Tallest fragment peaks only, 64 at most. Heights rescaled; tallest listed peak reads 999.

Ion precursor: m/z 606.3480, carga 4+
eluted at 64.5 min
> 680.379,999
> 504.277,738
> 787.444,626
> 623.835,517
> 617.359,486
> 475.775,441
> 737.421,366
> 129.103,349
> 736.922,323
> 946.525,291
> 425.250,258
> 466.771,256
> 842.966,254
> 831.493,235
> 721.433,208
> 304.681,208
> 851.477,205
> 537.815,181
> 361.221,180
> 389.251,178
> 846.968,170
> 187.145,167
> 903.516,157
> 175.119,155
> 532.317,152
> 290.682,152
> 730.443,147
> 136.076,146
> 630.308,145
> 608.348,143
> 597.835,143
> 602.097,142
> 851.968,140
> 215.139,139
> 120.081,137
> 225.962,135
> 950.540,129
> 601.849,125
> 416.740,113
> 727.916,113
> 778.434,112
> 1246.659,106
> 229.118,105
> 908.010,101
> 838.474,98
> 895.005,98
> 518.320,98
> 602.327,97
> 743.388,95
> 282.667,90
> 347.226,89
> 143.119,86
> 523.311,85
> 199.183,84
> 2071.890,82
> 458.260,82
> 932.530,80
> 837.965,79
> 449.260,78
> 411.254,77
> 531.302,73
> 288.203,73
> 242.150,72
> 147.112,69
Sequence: KQHTLLQTLLGDKDTLIDTLR (confidence 0.99)
PTMs: none; Calculated mass: 2421.3591 Da; Precursor error: +1.6 ppm; Bond coverage: 15 of 20; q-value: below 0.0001; Precursor neutral mass: 2421.363 Da
Peak annotations:
> 680.379,999 [y12²⁺]
> 504.277,738 [y4]
> 787.444,626 [y14²⁺]
> 623.835,517 [y11²⁺]
> 617.359,486 [y5]
> 475.775,441 [b8²⁺]
> 737.421,366 [y13²⁺+i]
> 129.103,349 [unknown]
> 736.922,323 [y13²⁺]
> 946.525,291 [y8]
> 425.250,258 [b7²⁺]
> 466.771,256 [b8-H2O²⁺]
> 842.966,254 [y15-NH3²⁺]
> 831.493,235 [y7]
> 721.433,208 [b6]
> 304.681,208 [b5²⁺]
> 851.477,205 [y15²⁺]
> 537.815,181 [y9²⁺]
> 361.221,180 [b6²⁺]
> 389.251,178 [y3]
> 846.968,170 [b15²⁺]
> 187.145,167 [int TL-CO]
> 903.516,157 [b16²⁺]
> 175.119,155 [y1]
> 532.317,152 [b9²⁺]
> 290.682,152 [unknown]
> 730.443,147 [y6]
> 136.076,146 [unknown]
> 630.308,145 [unknown]
> 608.348,143 [b5]
> 597.835,143 [unknown]
> 602.097,142 [precursor-NH3⁴⁺]
> 851.968,140 [unknown]
> 215.139,139 [int TL]
> 120.081,137 [unknown]
> 225.962,135 [unknown]
> 950.540,129 [b8]
> 601.849,125 [precursor-H2O⁴⁺]
> 416.740,113 [b7-NH3²⁺]
> 727.916,113 [y13-H2O²⁺]
> 778.434,112 [y14-H2O²⁺]
> 1246.659,106 [y11]
> 229.118,105 [int ID]
> 908.010,101 [y16²⁺]
> 838.474,98 [b15-H2O²⁺+i]
> 895.005,98 [b16-NH3²⁺]
> 518.320,98 [unknown]
> 602.327,97 [unknown]
> 743.388,95 [unknown]
> 282.667,90 [unknown]
> 347.226,89 [unknown]
> 143.119,86 [unknown]
> 523.311,85 [b9-H2O²⁺]
> 199.183,84 [unknown]
> 2071.890,82 [unknown]
> 458.260,82 [int KDTL]
> 932.530,80 [b8-H2O]
> 837.965,79 [b15-H2O²⁺]
> 449.260,78 [unknown]
> 411.254,77 [unknown]
> 531.302,73 [b14³⁺]
> 288.203,73 [y2]
> 242.150,72 [int LQ]
> 147.112,69 [unknown]

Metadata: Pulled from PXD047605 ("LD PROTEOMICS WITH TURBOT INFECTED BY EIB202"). The sample was taken from Scophthalmus maximus. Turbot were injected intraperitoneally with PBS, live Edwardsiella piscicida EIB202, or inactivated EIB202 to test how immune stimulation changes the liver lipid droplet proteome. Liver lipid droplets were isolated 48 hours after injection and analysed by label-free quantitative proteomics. Recorded for this sample: material: liver lipid droplets; time: 48 hours post-injection; treatment: PBS injection (control). Proteins were digested with trypsin. The instrument was Q Exactive HF, and the fragmentation method was HCD.